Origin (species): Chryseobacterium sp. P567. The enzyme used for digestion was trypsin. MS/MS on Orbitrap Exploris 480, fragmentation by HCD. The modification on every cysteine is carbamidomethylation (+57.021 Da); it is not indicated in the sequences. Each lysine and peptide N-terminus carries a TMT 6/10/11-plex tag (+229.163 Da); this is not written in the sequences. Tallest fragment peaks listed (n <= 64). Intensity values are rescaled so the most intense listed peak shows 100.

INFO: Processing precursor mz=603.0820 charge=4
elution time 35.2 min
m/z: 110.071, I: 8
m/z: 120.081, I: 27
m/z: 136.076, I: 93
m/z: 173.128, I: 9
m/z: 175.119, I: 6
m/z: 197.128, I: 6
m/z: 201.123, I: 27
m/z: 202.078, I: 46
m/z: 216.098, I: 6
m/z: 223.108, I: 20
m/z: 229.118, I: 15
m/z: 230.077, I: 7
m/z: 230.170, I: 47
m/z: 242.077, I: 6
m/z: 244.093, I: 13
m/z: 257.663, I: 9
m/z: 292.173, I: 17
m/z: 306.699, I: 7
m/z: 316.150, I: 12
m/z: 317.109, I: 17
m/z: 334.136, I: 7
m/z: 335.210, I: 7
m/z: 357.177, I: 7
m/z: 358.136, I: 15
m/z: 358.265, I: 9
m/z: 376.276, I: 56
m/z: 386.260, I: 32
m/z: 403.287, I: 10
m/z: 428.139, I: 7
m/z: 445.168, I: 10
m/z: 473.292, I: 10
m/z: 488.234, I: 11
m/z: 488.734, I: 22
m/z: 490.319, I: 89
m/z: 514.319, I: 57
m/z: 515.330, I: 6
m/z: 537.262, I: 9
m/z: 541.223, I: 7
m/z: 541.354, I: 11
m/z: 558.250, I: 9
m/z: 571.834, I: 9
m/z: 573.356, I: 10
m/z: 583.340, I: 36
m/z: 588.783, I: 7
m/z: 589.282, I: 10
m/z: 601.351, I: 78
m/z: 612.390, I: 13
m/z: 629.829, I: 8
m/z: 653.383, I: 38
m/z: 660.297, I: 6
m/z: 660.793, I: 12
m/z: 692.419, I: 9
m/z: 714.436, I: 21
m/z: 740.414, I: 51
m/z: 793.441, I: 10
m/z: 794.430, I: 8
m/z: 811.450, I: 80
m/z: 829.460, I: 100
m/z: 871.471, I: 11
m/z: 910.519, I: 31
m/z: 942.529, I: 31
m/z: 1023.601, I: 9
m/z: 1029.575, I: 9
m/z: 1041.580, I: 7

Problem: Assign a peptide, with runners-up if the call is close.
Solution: GVQSLDLSNDQLVASYNK
Confidence: very high, 99%
Other contenders: none

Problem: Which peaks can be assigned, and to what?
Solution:
y1 +K: 376.276
y2 +N: 490.319
y3 +Y: 653.383
y4 +S: 740.414
y5 +A: 811.450
y6 +V: 910.519
y7 +L: 1023.601
b2 +GV: 386.260
b3 +Q: 514.319
b4 +S: 601.351
b5 +L: 714.436
b6 +D: 829.460
b8 +LS: 1029.575
y2-NH3: 473.292
y5-H2O: 793.441
y5-NH3: 794.430
b4-H2O: 583.340
a2: 358.265
a4: 573.356
internal SL-CO: 173.128
internal SL: 201.123
internal QS: 216.098
internal LD: 229.118
internal ND: 230.077
internal DQ: 244.093
internal SLD: 316.150
internal SND: 317.109
internal DQL: 357.177
internal NDQ: 358.136
internal SNDQ: 445.168
imm Y: 136.076
whole tag: 230.170

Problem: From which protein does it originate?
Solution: PDZ domain-containing protein (EU348_12490, A0A411DNM0, Chryseobacterium indologenes), residues 305 to 322.

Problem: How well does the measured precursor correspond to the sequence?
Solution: Error in ppm: +1.5 (calculated m/z 603.0811).

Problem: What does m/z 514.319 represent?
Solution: You are looking at b3 at m/z 514.319, which corresponds to the first 3 residues (GVQ), charge 1+.

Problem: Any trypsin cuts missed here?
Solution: No site was missed.